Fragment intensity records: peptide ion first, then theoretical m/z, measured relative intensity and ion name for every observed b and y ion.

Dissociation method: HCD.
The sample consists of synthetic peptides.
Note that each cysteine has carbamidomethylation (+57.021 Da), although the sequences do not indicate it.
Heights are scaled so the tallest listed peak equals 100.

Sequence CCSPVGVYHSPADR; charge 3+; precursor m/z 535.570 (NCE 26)
175.119|12 y1; 321.069|27 b2; 341.667|11 y6++; 408.101|12 b3; 423.199|12 y7++; 458.236|19 y4;
472.733|3 y8++; 501.244|19 y9++; 530.721|8 b9++; 545.268|29 y5; 550.778|9 y10++; 574.237|7 b10++;
599.304|68 y11++; 642.820|100 y12++; 658.282|10 b12++; 661.243|7 b6; 682.327|17 y6; 722.836|18 y13++;
760.312|10 b7; 845.390|15 y7; 923.375|6 b8; 1001.480|5 y9

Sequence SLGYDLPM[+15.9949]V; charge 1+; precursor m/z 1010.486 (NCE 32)
201.123|5 b2; 258.145|3 b3; 265.122|11 y2; 362.174|100 y3; 421.208|2 b4; 475.258|5 y4;
536.235|5 b5; 649.319|1 b6

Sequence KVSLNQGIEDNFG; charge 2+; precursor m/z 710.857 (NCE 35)
223.108|100 y2; 228.171|17 b2; 315.203|16 b3; 335.698|11 b6++; 337.151|6 y3; 364.208|24 b7++;
420.751|2 b8++; 428.287|22 b4; 452.178|2 y4; 485.272|4 b9++; 542.330|13 b5; 670.388|23 b6;
673.341|8 b12++; 727.410|53 b7; 840.494|47 b8; 969.536|18 b9; 1084.563|33 b10; 1198.606|35 b11

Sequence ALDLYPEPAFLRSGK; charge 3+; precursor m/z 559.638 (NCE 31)
147.113|3 y1; 185.128|26 b2; 300.155|36 b3; 413.239|7 b4; 438.259|53 y8++; 447.267|2 y4;
502.780|4 y9++; 551.306|100 y10++; 576.303|3 b5; 632.838|51 y11++; 689.380|5 y12++; 707.420|7 y6;
746.893|24 y13++; 778.457|5 y7; 803.435|1 y14++; 875.510|64 y8; 1004.552|7 y9; 1101.605|34 y10;
1264.668|1 y11

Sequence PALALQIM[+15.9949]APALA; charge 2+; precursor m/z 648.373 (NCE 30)
169.097|58 b2; 203.139|54 y2; 274.176|3 y3; 282.181|49 b3; 353.218|46 b4; 371.229|64 y4;
442.266|21 y5; 466.302|30 b5; 589.301|4 y6; 594.361|60 b6; 702.385|3 y7; 707.445|44 b7;
854.480|36 b8; 925.518|100 b9; 1022.570|3 b10; 1093.607|69 b11

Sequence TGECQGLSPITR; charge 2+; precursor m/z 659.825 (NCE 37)
159.076|28 b2; 175.119|16 y1; 276.167|12 y2; 288.119|21 b3; 389.251|3 y3; 448.150|6 b4;
486.303|46 y4; 516.269|1 y9++; 573.336|57 y5; 576.208|1 b5; 686.420|21 y6; 743.441|100 y7;
871.500|38 y8; 1031.530|26 y9; 1160.573|3 y10; 1217.594|2 y11

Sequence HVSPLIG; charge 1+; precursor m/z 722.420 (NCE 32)
189.123|4 y2; 237.135|100 b2; 324.167|68 b3; 399.260|33 y4; 486.292|40 y5; 534.303|25 b5;
647.388|24 b6

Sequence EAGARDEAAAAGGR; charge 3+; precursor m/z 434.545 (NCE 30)
175.119|10 y1; 180.603|5 y4++; 201.087|3 b2; 216.122|4 y5++; 232.140|4 y2; 289.162|59 y3;
300.640|2 b6++; 360.199|100 y4; 431.236|89 y5; 485.247|2 b5; 487.244|3 y10++; 502.273|38 y6;
522.763|3 y11++; 551.273|62 y12++; 573.310|9 y7; 586.792|19 y13++; 600.274|5 b6; 702.353|2 y8;
729.316|5 b7; 800.353|8 b8; 817.380|2 y9; 871.390|7 b9; 942.428|2 b10

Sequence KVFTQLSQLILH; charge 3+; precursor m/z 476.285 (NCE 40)
156.077|100 y1; 228.171|4 b2; 269.161|51 y2; 375.239|7 b3; 382.245|14 y3; 476.287|7 b4;
495.329|11 y4; 604.345|15 b5; 623.388|3 y5; 710.420|6 y6; 717.429|4 b6

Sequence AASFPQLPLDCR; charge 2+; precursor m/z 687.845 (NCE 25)
143.081|5 b2; 175.119|1 y1; 230.114|14 b3; 335.150|11 y2; 377.182|5 b4; 450.177|2 y3;
474.235|1 b5; 499.758|82 y8++; 573.292|20 y9++; 602.293|2 b6; 616.808|2 y10++; 660.313|47 y5;
715.377|6 b7; 773.397|13 y6; 901.456|7 y7; 998.509|100 y8; 1145.577|3 y9; 1232.609|3 y10

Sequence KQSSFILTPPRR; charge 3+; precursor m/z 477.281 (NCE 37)
175.119|94 y1; 214.640|2 y3++; 257.161|10 b2; 263.166|42 y4++; 313.690|17 y5++; 331.220|2 y2;
344.193|2 b3; 370.232|17 y6++; 426.774|19 y7++; 428.273|17 y3; 431.225|2 b4; 453.258|2 b8++;
500.309|15 y8++; 525.326|99 y4; 543.825|21 y9++; 550.311|2 b10++; 578.293|16 b5; 587.341|100 y10++;
626.373|46 y5; 628.362|2 b11++; 651.370|65 y11++; 691.377|16 b6; 739.457|38 y6; 804.461|2 b7;
852.541|11 y7; 1086.642|2 y9; 1099.615|1 b10; 1173.674|1 y10